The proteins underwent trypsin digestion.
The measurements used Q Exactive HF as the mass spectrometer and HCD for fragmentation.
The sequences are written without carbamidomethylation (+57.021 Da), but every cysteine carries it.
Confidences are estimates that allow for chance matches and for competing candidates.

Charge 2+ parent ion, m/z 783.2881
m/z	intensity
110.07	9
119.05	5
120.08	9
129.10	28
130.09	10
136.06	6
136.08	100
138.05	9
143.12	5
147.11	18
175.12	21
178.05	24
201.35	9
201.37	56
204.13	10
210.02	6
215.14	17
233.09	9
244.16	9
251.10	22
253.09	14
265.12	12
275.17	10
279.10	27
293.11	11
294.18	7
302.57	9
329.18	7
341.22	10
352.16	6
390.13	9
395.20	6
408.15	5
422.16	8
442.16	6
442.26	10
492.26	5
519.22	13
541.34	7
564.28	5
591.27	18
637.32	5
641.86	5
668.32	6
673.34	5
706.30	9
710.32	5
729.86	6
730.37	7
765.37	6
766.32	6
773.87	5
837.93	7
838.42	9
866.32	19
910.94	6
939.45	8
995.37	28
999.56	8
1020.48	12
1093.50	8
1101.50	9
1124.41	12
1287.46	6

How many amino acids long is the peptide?
The peptide is 13 residues long.

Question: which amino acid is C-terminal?
K, that is, lysine.

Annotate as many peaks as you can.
[(147.11, "y1"), (204.13, "y2"), (275.17, "y3"), (591.27, "y6"), (706.30, "y7"), (866.32, "y8"), (995.37, "y9"), (1124.41, "y10"), (1287.46, "y11"), (279.10, "b2"), (442.16, "b3"), (129.10, "y1-H2O"), (130.09, "y1-NH3"), (251.10, "a2"), (136.08, "Imm-Y")]

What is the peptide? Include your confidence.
{"YDYEECDSNDAGK": "very high, 99%"}

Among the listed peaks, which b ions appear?
b2 and b3.